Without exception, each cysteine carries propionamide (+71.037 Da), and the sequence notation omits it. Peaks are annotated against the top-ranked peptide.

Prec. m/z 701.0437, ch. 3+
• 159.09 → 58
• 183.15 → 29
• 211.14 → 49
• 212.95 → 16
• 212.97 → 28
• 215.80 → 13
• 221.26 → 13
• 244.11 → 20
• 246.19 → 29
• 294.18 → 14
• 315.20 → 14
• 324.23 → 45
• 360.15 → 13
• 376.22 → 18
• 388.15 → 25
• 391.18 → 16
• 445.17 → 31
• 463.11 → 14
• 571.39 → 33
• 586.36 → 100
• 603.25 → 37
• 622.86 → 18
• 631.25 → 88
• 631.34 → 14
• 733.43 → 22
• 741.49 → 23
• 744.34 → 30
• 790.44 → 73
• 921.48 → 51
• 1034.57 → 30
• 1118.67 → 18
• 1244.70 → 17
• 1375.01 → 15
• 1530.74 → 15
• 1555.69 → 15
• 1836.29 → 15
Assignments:
m/z 376.22: y4
m/z 586.36: y6
m/z 733.43: y7
m/z 790.44: y8
m/z 921.48: y9
m/z 1034.57: y10
m/z 1244.70: y12
m/z 622.86: y12^2
m/z 388.15: b3
m/z 445.17: b4
m/z 631.25: b5
m/z 744.34: b6
m/z 360.15: a3
m/z 603.25: a5
m/z 183.15: LP-CO internal
m/z 211.14: LP internal
m/z 244.11: GW internal
m/z 324.23: ILP internal
m/z 391.18: FGW internal
m/z 159.09: Imm-W
Ranked matches: {"[Gln->pyro-Glu]-QEFGWILPLLMGFPLTAGK": "99%"}
Modified residues: cyclisation to pyroglutamate on the N-terminus | Formula: C103H153N21O24S | Calculated monoisotopic mass: 2100.1118 Da | Mass error: -1.2 ppm | Protein's organism: Bos taurus

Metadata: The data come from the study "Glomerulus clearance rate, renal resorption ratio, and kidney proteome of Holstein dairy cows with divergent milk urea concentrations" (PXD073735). The sample was taken from Bos taurus. Sample details: strain: German Holstein; material: kidney cortex and medulla; medium: total mixed ration, 15% crude protein. Proteolytic enzyme: trypsin. Which instrument? Q Exactive HF.